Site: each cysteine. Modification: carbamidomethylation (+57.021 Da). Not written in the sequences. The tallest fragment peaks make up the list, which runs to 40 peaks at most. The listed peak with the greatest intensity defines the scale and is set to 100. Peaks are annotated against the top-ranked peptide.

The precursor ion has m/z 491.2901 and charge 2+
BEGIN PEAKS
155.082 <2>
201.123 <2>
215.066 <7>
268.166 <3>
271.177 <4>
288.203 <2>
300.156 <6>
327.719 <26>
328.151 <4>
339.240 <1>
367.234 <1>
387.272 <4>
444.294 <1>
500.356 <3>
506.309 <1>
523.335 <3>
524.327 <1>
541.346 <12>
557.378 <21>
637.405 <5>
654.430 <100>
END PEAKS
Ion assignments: y2 at 288.203, y3 at 387.272, y4 at 500.356, y5 at 557.378, y6 at 654.430, y6²⁺ at 327.719, b2 at 215.066, b3 at 328.151, y2-NH3 at 271.177, y6-NH3 at 637.405, a3 at 300.156, int. PG at 155.082, int. LPG at 268.166, int. PGLV at 367.234, int. PGLVR at 523.335
Candidate peptides:
  [Acetyl]-GDLPGLVRL: firm, 99%
Modifications: acetylation on the N-terminus
Molecular formula: C44H76N12O13
Matched intensity: 91%
Bond coverage: 6 of 8
Protein match: CB1 cannabinoid receptor-interacting protein 1 (CNRIP1, Q96F85)
Species: Homo sapiens
Neutral mass: 980.566 Da

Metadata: The sample was taken from Homo sapiens. Digestion protease: chymotrypsin. Spectra were recorded on Orbitrap Eclipse using HCD fragmentation.